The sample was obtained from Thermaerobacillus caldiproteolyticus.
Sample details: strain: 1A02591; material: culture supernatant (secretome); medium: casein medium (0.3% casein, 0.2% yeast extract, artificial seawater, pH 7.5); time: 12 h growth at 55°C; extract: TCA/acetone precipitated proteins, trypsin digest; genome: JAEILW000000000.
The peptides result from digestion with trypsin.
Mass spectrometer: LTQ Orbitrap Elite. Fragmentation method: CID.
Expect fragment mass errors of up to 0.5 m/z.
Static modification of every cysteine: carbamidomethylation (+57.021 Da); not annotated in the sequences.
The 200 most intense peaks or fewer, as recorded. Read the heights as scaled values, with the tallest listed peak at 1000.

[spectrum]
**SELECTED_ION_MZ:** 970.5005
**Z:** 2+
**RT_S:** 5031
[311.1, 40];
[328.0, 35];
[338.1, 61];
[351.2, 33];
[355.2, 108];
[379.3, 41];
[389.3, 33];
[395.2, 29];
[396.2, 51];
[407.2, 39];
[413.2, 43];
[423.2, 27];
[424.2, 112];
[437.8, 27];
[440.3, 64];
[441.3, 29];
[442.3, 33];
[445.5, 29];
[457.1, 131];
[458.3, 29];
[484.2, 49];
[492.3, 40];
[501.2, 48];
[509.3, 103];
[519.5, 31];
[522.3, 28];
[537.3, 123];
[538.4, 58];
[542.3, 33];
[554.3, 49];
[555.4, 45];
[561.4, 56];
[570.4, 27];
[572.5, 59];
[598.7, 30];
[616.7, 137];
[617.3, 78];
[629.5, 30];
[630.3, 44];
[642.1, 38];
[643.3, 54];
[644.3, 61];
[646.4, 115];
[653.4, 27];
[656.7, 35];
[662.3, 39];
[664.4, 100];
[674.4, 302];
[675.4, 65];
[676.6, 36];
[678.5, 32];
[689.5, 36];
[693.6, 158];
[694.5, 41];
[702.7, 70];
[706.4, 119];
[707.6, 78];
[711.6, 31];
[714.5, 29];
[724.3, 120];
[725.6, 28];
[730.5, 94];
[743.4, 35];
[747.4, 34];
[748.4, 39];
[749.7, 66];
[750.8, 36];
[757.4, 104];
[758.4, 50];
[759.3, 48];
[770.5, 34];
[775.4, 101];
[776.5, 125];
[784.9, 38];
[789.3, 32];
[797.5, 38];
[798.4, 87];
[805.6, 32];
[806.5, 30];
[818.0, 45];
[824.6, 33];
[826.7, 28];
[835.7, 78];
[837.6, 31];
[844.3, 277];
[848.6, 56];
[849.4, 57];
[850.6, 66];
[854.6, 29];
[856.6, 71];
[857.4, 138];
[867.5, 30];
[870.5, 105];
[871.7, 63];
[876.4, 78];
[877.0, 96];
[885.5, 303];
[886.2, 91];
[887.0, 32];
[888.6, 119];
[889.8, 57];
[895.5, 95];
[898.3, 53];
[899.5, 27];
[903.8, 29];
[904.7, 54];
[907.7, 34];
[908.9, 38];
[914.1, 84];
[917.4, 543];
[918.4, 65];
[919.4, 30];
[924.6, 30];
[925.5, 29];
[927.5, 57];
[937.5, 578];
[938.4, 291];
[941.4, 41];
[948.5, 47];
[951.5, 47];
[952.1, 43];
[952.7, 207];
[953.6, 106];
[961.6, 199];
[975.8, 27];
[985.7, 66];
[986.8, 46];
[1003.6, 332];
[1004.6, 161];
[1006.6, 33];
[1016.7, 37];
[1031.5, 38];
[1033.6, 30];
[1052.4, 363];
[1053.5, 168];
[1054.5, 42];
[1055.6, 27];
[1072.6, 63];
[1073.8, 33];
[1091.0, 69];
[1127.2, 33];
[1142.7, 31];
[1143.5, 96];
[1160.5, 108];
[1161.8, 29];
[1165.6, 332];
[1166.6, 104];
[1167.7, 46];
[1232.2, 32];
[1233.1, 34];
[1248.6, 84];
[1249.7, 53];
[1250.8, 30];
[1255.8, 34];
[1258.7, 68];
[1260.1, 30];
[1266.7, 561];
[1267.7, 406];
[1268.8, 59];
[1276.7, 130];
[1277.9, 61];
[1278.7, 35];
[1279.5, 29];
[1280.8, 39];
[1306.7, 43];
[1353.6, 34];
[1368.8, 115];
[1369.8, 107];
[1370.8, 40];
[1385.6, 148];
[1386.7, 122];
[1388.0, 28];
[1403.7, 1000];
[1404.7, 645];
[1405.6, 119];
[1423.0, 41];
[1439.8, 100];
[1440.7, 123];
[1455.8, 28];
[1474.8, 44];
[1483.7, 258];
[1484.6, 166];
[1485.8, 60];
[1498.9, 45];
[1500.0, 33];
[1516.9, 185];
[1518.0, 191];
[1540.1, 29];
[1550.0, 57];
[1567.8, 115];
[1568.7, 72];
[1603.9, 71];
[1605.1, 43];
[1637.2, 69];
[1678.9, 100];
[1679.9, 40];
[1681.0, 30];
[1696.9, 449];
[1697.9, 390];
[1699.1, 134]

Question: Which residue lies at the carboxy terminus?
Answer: The residue is lysine (K).

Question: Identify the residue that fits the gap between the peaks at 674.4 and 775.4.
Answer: The gap amounts to 101.0; the matching residue is threonine (T) at residue mass 101.0.

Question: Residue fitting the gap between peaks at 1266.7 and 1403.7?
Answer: The residue mass of histidine (H) is 137.1, which matches the gap of 137.0.

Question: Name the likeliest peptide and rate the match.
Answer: LGGPVIHTIDSWYQEPK
Certainty: 99%

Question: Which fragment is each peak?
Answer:
y3-H2O+: 355.2
a5+: 396.2
b5+: 424.2
a6+: 509.3
b6+: 537.3
b6+ M+1: 538.4
y5-H2O+ or a7+: 646.4
y5+: 664.4
b7+: 674.4
b7+ M+1: 675.4
b8-H2O+: 757.4
b8-H2O+ M+1: 758.4
b8+: 775.4
b9-H2O+: 870.5
b9-H2O+ M+1: 871.7
y15++: 885.5
b9+: 888.6
b9+ M+1: 889.8
y16++: 914.1
y7+: 937.5
y7+ M+1: 938.4
parent-H2O++: 961.6
b10+: 1003.6
b10+ M+1: 1004.6
y8+: 1052.4
y8+ M+1: 1053.5
b11-H2O+: 1072.6
y9+: 1165.6
y9+ M+1: 1166.6
y10-H2O+: 1248.6
y10-H2O+ M+1: 1249.7
b12-H2O+: 1258.7
y10+: 1266.7
y10+ M+1: 1267.7
b12+: 1276.7
b12+ M+1: 1277.9
y11-H2O+: 1385.6
y11-H2O+ M+1: 1386.7
y11+: 1403.7
y11+ M+1: 1404.7
b13+: 1439.8
y12+: 1516.9
y12+ M+1: 1518.0
b14+: 1567.8
b14+ M+1: 1568.7
b15-H2O+: 1678.9
b15+: 1696.9
b15+ M+1: 1697.9

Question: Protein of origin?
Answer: Coproporphyrin III ferrochelatase (cpfC, A0A7W0BZU6), residues 136 to 152.